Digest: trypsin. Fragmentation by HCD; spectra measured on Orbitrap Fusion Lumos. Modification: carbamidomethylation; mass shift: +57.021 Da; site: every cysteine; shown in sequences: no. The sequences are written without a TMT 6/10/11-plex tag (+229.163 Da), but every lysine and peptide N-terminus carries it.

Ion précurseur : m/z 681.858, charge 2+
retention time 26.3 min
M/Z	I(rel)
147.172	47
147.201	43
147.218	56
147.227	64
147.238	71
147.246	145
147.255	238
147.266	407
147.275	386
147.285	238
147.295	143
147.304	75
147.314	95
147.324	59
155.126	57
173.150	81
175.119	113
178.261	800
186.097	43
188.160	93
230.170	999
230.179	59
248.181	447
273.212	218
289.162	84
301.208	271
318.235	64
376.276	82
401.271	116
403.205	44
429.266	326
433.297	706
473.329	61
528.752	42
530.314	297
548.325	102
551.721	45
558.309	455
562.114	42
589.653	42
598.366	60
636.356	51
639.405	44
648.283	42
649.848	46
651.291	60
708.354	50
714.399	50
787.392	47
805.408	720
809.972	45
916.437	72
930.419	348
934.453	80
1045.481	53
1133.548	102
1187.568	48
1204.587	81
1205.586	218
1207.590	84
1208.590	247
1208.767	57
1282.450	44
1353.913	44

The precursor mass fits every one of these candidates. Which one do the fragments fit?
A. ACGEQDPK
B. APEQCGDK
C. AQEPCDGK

Answer: C

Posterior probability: 99%
Peak assignments:
230.170 → intact tag
273.212 → a1
301.208 → b1
376.276 → y1
401.271 → a2
403.205 → y5 2+
429.266 → b2
433.297 → y2
530.314 → a3
548.325 → y3
558.309 → b3
708.354 → y4
787.392 → y5-H2O
805.408 → y5
916.437 → y6-H2O
930.419 → b6
934.453 → y6
1045.481 → y7-NH3